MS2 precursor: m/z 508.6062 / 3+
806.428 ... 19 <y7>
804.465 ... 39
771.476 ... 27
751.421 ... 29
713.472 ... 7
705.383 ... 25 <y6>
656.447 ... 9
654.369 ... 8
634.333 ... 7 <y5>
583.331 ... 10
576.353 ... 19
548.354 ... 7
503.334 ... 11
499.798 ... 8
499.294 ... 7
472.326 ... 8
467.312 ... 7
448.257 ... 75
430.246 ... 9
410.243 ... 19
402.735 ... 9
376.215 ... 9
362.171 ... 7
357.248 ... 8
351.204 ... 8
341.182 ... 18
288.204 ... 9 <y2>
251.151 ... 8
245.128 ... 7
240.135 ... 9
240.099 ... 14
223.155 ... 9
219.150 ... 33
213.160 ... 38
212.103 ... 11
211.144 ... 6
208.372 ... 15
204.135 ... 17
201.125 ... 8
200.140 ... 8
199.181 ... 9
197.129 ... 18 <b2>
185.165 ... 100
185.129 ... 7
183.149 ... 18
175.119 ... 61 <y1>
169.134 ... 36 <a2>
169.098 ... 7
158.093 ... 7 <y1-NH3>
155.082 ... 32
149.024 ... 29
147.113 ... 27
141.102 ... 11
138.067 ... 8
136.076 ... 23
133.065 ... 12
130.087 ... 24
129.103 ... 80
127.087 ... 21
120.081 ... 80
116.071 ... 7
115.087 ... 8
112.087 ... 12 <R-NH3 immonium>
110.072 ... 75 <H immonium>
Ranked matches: {"VPVLDGHTAC[+57.0215]VSLR": "90%"}
PTMs: carbamidomethylation on C10 | Formula: C65H110N20O20S | Calculated mass: 1522.7926 Da | Bonds covered: 6 of 13 | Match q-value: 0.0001 | Protein: Aspartate-semialdehyde dehydrogenase (hom-1, Q7SF95) | Protein positions: 245-258 | Neutral mass: 1522.797 Da | Order not fixed by the main ion series: V1-P2, V3-H7, C10-S12

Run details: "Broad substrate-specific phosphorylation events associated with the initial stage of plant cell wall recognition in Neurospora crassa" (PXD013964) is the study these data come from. The origin of the sample is Neurospora crassa. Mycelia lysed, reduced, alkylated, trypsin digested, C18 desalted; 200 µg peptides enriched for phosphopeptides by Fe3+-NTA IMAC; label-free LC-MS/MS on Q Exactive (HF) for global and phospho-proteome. Peptides were produced with trypsin as the protease.